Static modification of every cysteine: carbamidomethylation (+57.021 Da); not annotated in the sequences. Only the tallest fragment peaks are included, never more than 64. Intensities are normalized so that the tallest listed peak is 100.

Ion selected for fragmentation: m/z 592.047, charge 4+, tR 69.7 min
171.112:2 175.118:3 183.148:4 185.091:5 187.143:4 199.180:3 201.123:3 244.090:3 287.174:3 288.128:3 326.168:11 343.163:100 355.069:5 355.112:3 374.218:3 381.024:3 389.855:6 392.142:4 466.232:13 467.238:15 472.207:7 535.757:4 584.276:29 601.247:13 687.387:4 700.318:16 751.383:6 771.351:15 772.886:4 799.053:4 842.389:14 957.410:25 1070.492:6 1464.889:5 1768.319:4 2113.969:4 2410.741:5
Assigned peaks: 175.118 y(1); 199.180 a(2); 326.168 internal-PLD; 389.855 y(10) 3+; 392.142 internal-DEF; 472.207 y(3); 535.757 y(9) 2+; 584.276 y(10) 2+; 601.247 y(4); 700.318 y(5); 771.351 y(6); 842.389 y(7); 957.410 y(8); 1070.492 y(9)
Top candidate: LLQDEFPGIPSPLDAAVECHR selected as M+1 (fairly high)
Explained intensity: 44% | Protein's organism: Homo sapiens | Observed mass: 2364.159 Da (M+1 peak)

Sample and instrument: Sampled organism(s): Homo sapiens. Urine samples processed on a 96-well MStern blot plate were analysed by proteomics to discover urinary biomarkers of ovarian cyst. The sample: material: urine; method: MStern blot, Q Exactive, 75 min gradient, DDA. The protease used was trypsin. How were the ions fragmented? By HCD.